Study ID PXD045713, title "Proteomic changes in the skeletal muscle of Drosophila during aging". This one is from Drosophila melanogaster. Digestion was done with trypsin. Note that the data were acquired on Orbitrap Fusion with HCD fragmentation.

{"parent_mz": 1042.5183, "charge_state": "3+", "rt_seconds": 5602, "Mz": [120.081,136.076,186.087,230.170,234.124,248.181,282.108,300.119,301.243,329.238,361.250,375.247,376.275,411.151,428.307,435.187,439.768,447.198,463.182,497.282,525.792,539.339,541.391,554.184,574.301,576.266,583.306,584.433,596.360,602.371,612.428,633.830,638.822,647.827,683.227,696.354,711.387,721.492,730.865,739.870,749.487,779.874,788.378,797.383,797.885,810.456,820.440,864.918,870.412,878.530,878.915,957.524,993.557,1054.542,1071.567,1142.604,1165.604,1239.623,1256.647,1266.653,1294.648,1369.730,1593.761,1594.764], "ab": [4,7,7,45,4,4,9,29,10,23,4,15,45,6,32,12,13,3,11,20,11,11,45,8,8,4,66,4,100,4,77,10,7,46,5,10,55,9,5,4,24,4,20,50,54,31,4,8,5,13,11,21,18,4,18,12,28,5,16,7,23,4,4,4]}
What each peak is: 376.275: y1 +K(+229.16); 539.339: y2 +Y; 596.360: y3 +G; 711.387: y4 +D; 810.456: y5 +V; 957.524: y6 +F; 1071.567: y7 +N; 1142.604: y8 +A; 1256.647: y9 +N; 1369.730: y10 +I; 329.238: b1 +(+229.16)-V; 428.307: b2 +V; 541.391: b3 +L; 612.428: b4 +A; 749.487: b5 +H; 375.247: b5++; 878.530: b6 +E; 439.768: b6++; 993.557: b7 +D; 497.282: b7++; 525.792: b8++ +G; 1165.604: b9 +D; 583.306: b9++; 1294.648: b10 +E; 647.827: b10++; 696.354: b11++ +P; 739.870: b12++ +S; 1593.761: b13 +D; 797.383: b13++; 878.915: b14++ +Y; 1054.542: y7-NH3; 1239.623: y9-NH3; 574.301: b9-H2O++; 638.822: b10-H2O++; 730.865: b12-H2O++; 788.378: b13-H2O++; 301.243: a1; 584.433: a4; 721.492: a5; 1266.653: a10; 186.087: internal NA; 282.108: internal PSD-H2O; 300.119: internal PSD; 435.187: internal VDGY; 447.198: internal NANF; 463.182: internal PSDY; 576.266: internal PSDYI; 120.081: immonium F; 136.076: immonium Y; 230.170: whole tag; 797.885: b13++ iso1; 1594.764: b13 iso1
What it could be:
1. (+229.16)-VVLAHEDGDEPSDYINANFVDGYK(+229.16) - 99%
Modifications: a TMT 6/10/11-plex tag on the N-terminus and a TMT 6/10/11-plex tag on K24
Formula: C134[13C]8H211N31[15N]2O46
Calculated monoisotopic mass: 3124.5395 Da
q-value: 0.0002
Precursor neutral mass: 3124.533 Da
Order not fixed by the main ion series: none